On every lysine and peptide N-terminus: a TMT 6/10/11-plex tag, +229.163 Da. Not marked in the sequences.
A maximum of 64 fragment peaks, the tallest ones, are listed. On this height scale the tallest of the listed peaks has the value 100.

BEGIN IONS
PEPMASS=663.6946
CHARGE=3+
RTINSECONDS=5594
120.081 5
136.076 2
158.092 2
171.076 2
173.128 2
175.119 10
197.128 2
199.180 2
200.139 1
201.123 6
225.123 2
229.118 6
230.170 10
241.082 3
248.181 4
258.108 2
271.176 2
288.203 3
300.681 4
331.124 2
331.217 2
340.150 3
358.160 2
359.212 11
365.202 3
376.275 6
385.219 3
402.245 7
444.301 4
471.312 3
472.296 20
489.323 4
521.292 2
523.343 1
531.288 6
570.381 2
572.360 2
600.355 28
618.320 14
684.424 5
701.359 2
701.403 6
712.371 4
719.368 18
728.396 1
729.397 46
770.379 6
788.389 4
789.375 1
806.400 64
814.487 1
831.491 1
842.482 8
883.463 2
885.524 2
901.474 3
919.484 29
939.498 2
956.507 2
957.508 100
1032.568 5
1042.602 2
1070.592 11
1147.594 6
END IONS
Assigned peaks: {"957.508": "b6", "806.400": "y7", "729.397": "b4", "919.484": "y8", "600.355": "b3", "472.296": "b2", "719.368": "y6", "618.320": "y5", "1070.592": "b7", "359.212": "b1", "175.119": "y1", "230.170": "tag ion", "842.482": "b5", "402.245": "y3", "701.403": "a4", "1147.594": "y10", "229.118": "int LD", "201.123": "int IS", "531.288": "y4", "1032.568": "y9", "788.389": "y7-H2O", "712.371": "b4-NH3", "444.301": "a2", "385.219": "y3-NH3", "901.474": "y8-H2O", "340.150": "int ELD-H2O", "288.203": "y2", "331.124": "int SEN", "572.360": "a3", "158.092": "y1-NH3", "331.217": "a1", "258.108": "int QE", "358.160": "int ELD", "939.498": "b6-H2O", "271.176": "y2-NH3", "1042.602": "a7", "173.128": "int IS-CO", "701.359": "y6-H2O", "789.375": "y7-NH3", "814.487": "a5"}
Interpretation: EIQELDIISTSENLR, confident
Theoretical neutral mass: 1988.0629 Da; Precursor error: -0.5 ppm; Share of listed intensity explained: 87%; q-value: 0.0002; From protein: Huntingtin interacting protein 1 (Hip1, Q8MQJ8); Position in protein: 512-526; Taxon: Drosophila melanogaster; Observed mass: 1988.062 Da; Order not shown by the fragments: none

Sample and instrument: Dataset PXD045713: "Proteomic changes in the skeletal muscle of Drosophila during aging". The sample material stems from Drosophila melanogaster. Sample conditions: run type: fraction series; strain: w1118; material: thorax (skeletal muscle), male; mixed conditions: age 1 week and 8 weeks; fraction: 8. The digestion used trypsin. Mass spectrometer Orbitrap Fusion, fragmentation HCD.